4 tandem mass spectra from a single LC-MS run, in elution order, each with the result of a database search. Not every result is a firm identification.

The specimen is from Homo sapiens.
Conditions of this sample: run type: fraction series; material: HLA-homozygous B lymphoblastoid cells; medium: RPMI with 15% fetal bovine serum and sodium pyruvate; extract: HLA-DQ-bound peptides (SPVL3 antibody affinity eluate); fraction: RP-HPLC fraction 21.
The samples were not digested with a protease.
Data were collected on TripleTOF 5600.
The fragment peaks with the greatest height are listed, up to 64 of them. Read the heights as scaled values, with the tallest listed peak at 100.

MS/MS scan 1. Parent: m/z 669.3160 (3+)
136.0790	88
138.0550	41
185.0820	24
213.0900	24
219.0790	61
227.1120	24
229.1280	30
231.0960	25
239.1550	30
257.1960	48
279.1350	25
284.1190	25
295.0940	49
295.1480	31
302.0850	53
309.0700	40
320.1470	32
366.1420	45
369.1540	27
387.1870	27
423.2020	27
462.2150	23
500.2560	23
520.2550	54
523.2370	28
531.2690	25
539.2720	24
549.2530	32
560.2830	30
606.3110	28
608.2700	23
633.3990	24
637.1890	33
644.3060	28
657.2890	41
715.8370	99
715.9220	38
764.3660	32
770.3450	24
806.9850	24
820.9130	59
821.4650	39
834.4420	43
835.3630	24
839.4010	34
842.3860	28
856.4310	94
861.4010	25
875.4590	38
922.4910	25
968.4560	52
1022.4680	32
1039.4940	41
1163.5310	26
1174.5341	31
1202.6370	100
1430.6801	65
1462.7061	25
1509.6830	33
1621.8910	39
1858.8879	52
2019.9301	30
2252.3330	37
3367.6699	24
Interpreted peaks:
mz,ion
295.0940,y2
520.2550,b10++
606.3110,b6-NH3
715.8370,b13++
764.3660,b14++
820.9130,b15++
839.4010,b8
856.4310,b16++
968.4560,b9
1022.4680,b10-NH3
1039.4940,b10
1430.6801,b13
1509.6830,b14-H2O
1858.8879,b17
What it could be:
  KGSRHGSEEAYIDPIAM[Oxidation]E | strong, 90%
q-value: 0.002

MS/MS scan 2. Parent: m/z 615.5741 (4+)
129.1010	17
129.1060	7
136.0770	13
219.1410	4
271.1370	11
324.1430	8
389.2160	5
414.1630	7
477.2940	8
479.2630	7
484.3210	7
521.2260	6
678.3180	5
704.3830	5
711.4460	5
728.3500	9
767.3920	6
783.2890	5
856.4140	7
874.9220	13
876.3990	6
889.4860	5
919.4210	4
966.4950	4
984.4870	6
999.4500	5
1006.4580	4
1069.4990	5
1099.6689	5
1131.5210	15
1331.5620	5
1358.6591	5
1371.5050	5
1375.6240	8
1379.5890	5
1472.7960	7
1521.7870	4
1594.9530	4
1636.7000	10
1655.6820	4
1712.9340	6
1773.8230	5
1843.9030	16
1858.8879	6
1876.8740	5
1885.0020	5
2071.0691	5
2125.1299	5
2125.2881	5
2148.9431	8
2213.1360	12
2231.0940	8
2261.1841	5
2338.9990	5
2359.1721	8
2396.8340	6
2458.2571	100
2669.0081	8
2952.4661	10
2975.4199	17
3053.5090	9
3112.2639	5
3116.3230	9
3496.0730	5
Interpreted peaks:
mz,ion
136.0770,immonium Y
414.1630,y3
484.3210,b4
711.4460,b6
728.3500,y5
874.9220,y13++
966.4950,y7-H2O
984.4870,y7
1375.6240,y10
1858.8879,y14-H2O
1876.8740,y14
What it could be:
  VKQKVQPYLDEFQKKWHEE | strong, 90%
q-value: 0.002

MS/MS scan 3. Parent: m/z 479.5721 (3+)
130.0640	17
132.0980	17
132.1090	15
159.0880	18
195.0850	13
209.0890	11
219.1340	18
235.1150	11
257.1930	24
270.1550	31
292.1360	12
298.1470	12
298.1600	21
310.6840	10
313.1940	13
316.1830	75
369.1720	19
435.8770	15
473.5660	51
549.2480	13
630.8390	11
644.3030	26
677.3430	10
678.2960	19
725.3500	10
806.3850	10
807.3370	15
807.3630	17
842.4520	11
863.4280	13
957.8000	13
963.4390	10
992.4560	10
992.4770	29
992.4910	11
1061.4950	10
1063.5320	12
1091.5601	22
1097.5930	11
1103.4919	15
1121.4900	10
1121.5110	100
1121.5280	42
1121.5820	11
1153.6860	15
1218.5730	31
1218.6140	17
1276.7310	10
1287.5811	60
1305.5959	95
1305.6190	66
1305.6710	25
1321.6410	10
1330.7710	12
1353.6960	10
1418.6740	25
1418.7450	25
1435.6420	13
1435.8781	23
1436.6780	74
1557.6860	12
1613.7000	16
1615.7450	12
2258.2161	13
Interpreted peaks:
mz,ion
219.1340,y2
298.1600,b2-NH3
316.1830,y3
473.5660,prec-H2O+++
644.3030,b11-H2O++
677.3430,b6
678.2960,internal PHGAWE
863.4280,b7
992.4770,b8
1103.4919,b9-H2O
1121.5110,b9
1218.5730,b10
1287.5811,b11-H2O
1305.5959,b11
What it could be:
  WKPHGAWEEPSL | strong, 95%
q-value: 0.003

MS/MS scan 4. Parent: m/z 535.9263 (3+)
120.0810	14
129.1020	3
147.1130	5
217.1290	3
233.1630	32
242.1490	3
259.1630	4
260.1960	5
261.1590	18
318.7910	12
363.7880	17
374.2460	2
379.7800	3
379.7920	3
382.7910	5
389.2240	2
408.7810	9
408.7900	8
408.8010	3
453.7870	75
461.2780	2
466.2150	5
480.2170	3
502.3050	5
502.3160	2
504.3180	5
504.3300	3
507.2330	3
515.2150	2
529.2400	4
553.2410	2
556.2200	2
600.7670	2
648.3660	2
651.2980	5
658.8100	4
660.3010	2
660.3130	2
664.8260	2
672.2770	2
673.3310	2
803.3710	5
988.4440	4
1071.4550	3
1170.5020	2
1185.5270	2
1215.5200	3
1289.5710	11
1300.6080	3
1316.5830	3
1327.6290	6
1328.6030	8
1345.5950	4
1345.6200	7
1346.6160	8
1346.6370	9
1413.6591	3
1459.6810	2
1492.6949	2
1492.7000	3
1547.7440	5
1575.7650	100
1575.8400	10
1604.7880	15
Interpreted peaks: nothing assigned
What it could be: none found